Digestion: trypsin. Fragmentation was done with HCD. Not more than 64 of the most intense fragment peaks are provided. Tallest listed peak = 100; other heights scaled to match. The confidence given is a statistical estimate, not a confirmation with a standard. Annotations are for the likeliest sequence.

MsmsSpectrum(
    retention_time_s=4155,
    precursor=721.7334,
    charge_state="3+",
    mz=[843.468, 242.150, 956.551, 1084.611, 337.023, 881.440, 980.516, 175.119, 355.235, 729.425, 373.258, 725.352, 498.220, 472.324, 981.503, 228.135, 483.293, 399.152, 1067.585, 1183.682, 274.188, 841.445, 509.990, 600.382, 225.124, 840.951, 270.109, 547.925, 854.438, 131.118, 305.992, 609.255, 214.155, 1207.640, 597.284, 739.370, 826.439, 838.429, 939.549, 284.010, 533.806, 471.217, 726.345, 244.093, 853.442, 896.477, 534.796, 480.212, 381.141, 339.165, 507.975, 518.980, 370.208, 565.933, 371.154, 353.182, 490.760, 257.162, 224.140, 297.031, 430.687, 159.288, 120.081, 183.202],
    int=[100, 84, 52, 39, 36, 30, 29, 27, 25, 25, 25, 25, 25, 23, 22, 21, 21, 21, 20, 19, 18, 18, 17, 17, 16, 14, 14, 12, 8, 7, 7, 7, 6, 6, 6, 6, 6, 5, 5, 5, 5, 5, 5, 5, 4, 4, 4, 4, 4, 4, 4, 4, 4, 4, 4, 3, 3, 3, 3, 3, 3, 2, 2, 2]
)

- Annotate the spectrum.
  y1 +R: 175.119
y2 +V: 274.188
y3 +V: 373.258
y4 +V: 472.324
y5 +Q: 600.382
y6 +E: 729.425
y7 +N: 843.468
y8 +I: 956.551
y9 +Q: 1084.611
y10 +V: 1183.682
y15^2+: 840.951
b2 +LQ: 242.150
b3 +I: 355.235
b4 +Q: 483.293
b8: 881.440
b9 +V: 980.516
b11 +VQ: 1207.640
y2-NH3: 257.162
y7-NH3: 826.439
y9-NH3: 1067.585
y9-H2O^2+: 533.806
y16-NH3^2+: 896.477
b2-H2O: 224.140
b2-NH3: 225.124
a2: 214.155
a8: 853.442
int(VQ): 228.135
int(NE): 244.093
int(PGD): 270.109
int(QIQ): 370.208
int(PGDE): 399.152
int(NEQV): 471.217
int(PGDEV): 498.220
y15^2+ 13C: 841.445

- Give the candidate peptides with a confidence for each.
  - LQIQPGDEVVQINEQVVVR - confident, 99%

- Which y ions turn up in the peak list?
  y1, y2, y3, y4, y5, y6, y7, y8, y9, y10 and y15.

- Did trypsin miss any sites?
  None.